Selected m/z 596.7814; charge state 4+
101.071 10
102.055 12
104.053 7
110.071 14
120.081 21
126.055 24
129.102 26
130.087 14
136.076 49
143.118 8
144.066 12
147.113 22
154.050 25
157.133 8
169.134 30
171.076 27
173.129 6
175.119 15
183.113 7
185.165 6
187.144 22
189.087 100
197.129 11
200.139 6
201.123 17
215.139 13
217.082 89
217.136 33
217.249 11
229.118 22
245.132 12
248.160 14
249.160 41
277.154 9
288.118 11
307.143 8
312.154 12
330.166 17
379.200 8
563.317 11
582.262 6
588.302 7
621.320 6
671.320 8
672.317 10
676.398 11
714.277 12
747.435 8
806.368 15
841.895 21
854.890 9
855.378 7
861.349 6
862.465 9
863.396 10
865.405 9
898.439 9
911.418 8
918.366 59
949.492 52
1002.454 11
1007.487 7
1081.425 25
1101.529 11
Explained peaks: 147.113 (y1), 248.160 (y2), 379.200 (y3), 865.405 (y7), 1002.454 (y8), 1101.529 (y9), 863.396 (y14²⁺), 217.082 (b2), 330.166 (b3), 129.102 (y1-H2O), 130.087 (y1-NH3), 854.890 (y14-NH3²⁺), 911.418 (y15-NH3²⁺), 312.154 (b3-H2O), 189.087 (a2), 101.071 (Imm-Q), 102.055 (Imm-E), 104.053 (Imm-M), 110.071 (Imm-H)
First choice: SELDTIDSQHR[Deamidated]VHEDIEMTK [likely, 65%]; else SELDTIDSQ[Deamidated]HRVHEDIEMTK [unlikely, 25%]
Neutral mass: 2383.096 Da

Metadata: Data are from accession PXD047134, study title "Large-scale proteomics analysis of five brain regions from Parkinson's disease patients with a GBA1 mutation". Sample source (organism): Homo sapiens. Cleavage enzyme: trypsin. The peptide ions were fragmented by HCD; the mass spectrometer was Q Exactive HF.